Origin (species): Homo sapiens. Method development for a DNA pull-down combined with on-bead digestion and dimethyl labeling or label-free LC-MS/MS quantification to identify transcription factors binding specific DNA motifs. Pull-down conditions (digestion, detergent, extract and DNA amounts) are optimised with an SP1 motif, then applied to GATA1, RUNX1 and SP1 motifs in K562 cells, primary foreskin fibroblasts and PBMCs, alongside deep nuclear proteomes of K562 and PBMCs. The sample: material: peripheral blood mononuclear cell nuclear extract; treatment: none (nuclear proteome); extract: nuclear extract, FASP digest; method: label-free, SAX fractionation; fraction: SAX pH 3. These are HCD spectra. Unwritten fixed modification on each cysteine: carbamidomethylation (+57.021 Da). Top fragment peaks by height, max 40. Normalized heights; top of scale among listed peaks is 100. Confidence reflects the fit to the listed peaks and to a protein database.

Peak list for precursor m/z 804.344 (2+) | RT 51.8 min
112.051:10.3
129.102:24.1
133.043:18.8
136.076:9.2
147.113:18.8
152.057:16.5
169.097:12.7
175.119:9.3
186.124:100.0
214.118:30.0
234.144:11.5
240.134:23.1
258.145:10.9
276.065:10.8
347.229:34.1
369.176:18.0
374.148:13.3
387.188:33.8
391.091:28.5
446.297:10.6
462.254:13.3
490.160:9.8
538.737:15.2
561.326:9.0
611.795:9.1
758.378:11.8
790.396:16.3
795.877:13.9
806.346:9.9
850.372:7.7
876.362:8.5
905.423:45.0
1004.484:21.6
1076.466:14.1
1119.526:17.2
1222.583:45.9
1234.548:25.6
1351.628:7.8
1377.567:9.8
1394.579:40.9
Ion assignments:
147.11 → y(1)
347.23 → y(3)
446.30 → y(4)
561.33 → y(5)
790.40 → y(7)
905.42 → y(8)
1004.48 → y(9)
1119.53 → y(10)
1234.55 → y(11)
1394.58 → y(12)
214.12 → b(2)
374.15 → b(3)
129.10 → y(1)-H2O
387.19 → y(7)-NH3++
1377.57 → y(12)-NH3
186.12 → a(2)
276.07 → internal CD
391.09 → internal CDD
490.16 → internal VCDD
133.04 → immonium C(cam)
Peptide matches:
* NVCDDVDNDDVSLK | near certain
Monoisotopic mass: 1606.6781 Da; Stretches of unproven order: N1-V2, N8-D9, S12-L13